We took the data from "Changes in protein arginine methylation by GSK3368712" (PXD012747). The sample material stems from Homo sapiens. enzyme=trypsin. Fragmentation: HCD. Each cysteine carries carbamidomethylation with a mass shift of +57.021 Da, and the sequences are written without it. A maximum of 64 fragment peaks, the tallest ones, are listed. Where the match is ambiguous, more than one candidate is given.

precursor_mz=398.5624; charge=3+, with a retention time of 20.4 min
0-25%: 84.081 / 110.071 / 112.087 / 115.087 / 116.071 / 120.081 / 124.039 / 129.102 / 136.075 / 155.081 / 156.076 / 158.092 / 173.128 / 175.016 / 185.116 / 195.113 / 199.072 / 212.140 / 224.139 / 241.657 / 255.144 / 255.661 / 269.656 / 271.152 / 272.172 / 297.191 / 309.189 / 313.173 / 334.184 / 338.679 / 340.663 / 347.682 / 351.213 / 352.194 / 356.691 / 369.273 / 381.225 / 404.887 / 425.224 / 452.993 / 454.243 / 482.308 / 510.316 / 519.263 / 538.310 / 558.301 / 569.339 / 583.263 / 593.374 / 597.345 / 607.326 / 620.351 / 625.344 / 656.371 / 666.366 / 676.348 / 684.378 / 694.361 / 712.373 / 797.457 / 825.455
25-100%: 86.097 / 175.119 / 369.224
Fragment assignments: 175.12: y1 +R, 272.17: y2 +P, 369.22: y3 +P, 185.12: y3(2+), 482.31: y4 +L, 241.66: y4(2+), 569.34: y5 +S, 656.37: y6 +S, 271.15: b3 +GGR, 425.22: b5 +PG, 538.31: b6 +L, 269.66: b6(2+), 625.34: b7 +S, 313.17: b7(2+), 712.37: b8 +S, 356.69: b8(2+), 825.46: b9 +L, 158.09: y1-NH3, 255.14: y2-NH3, 351.21: y3-H2O, 352.19: y3-NH3, 607.33: b7-H2O, 694.36: b8-H2O, 347.68: b8-H2O(2+), 510.32: a6, 684.38: a8, 797.46: a9, 597.35: p(2+), 155.08: internal-PG, 195.11: internal-PP, 86.10: L/I immonium, 112.09: R-NH3 immonium
Suggested sequence: GGRPGLSSLPPR [99%]
Molecular formula: C51H88N18O15; Calculated mass: 1192.6677 Da; Precursor mass error: -1.9 ppm; Explained intensity: 76%; Backbone bonds with an ion: 8 of 11; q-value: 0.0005; From protein: Ataxin-2-like protein (ATXN2L, Q8WWM7); Residues: 371-382